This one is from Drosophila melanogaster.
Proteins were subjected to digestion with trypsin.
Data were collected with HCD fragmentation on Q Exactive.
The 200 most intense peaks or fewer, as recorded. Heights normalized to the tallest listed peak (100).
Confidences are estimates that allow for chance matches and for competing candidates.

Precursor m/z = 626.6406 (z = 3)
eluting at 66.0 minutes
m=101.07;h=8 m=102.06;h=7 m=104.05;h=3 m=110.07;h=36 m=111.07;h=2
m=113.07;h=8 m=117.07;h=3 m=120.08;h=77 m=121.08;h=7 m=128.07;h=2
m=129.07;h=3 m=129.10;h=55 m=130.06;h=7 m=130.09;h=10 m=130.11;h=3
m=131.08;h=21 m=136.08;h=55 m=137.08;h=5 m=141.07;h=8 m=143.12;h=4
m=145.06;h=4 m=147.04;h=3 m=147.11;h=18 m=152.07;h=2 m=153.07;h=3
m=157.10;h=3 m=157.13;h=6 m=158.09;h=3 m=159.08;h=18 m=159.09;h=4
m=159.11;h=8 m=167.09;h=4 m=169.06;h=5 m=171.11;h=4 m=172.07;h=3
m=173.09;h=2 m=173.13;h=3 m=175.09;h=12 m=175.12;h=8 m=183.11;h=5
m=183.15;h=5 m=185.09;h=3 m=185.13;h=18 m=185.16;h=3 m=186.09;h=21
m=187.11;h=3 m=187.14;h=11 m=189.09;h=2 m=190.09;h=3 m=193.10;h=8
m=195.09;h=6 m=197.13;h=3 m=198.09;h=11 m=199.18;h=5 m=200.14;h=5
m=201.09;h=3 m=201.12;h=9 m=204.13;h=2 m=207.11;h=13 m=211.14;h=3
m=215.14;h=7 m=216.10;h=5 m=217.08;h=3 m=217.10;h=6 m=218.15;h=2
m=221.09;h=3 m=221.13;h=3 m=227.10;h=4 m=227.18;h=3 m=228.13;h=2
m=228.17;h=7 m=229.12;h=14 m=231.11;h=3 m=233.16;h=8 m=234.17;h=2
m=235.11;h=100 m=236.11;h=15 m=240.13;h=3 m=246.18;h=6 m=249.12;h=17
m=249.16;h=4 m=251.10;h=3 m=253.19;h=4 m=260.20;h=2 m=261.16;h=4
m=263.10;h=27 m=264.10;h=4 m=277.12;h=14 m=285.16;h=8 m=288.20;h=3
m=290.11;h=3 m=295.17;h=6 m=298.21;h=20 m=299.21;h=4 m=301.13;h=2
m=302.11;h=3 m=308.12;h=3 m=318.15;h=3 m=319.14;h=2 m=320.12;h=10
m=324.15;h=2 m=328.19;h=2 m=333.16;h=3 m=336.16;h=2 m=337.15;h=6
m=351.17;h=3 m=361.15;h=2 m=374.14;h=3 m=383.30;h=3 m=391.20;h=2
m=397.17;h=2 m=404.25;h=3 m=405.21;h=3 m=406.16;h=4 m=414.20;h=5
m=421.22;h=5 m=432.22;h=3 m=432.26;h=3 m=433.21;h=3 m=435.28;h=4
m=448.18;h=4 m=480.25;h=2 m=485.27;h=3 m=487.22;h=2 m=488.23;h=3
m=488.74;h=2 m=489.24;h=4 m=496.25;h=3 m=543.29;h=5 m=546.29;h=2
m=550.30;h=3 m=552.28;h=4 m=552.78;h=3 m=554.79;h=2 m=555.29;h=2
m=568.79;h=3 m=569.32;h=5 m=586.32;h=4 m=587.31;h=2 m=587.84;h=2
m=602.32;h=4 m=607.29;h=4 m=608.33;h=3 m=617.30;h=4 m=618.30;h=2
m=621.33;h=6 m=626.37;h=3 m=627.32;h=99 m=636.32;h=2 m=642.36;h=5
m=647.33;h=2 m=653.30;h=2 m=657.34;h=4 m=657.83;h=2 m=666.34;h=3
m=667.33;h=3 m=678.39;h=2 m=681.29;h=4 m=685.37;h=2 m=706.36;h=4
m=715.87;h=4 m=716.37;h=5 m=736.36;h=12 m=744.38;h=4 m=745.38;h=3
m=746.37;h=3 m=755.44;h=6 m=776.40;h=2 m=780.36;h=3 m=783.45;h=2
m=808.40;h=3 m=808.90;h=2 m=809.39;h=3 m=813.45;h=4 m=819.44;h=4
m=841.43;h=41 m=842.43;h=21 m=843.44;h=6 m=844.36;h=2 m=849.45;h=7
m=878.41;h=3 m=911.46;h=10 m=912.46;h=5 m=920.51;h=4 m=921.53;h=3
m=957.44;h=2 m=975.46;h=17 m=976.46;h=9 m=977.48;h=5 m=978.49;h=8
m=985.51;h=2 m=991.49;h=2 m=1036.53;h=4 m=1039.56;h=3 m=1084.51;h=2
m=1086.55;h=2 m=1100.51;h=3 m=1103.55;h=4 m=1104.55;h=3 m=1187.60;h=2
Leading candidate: DFGQVEVKPEM[Oxidation]IGHYL (85%)
Mods: oxidation on M11 | Theoretical neutral mass: 1876.9029 Da | Matched intensity: 34% | Backbone bonds with an ion: 9 of 15 | Neutral mass: 1876.900 Da | Peptide ends: one end was not made by the enzyme
Fragment ions: {"101.07": "imm Q", "102.06": "imm E", "104.05": "imm M", "110.07": "imm H", "111.07": "imm H M+1", "120.08": "imm F", "121.08": "imm F M+1", "136.08": "imm Y", "137.08": "imm Y M+1", "235.11": "a2", "236.11": "a2 M+1", "263.10": "b2", "264.10": "b2 M+1", "285.16": "internal GQV", "295.17": "y2", "302.11": "b3-H2O", "318.15": "internal M[Oxidation]IG", "320.12": "b3", "328.19": "internal VEV", "333.16": "internal FGQ", "374.14": "internal PEM[Oxidation]", "414.20": "internal GQVE", "432.22": "y3", "448.18": "b4", "487.22": "internal PEM[Oxidation]I", "488.23": "y8^2+", "489.24": "y4", "552.28": "y9^2+", "552.78": "y9^2+ M+1", "685.37": "y6-CH4SO", "715.87": "y12^2+", "716.37": "y12^2+ M+1", "808.40": "y14^2+", "808.90": "y14^2+ M+1", "878.41": "y7", "911.46": "y8-CH4SO", "912.46": "y8-CH4SO M+1", "957.44": "y8-H2O", "975.46": "y8", "976.46": "y8 M+1", "1039.56": "y9-CH4SO", "1103.55": "y9", "1104.55": "y9 M+1"}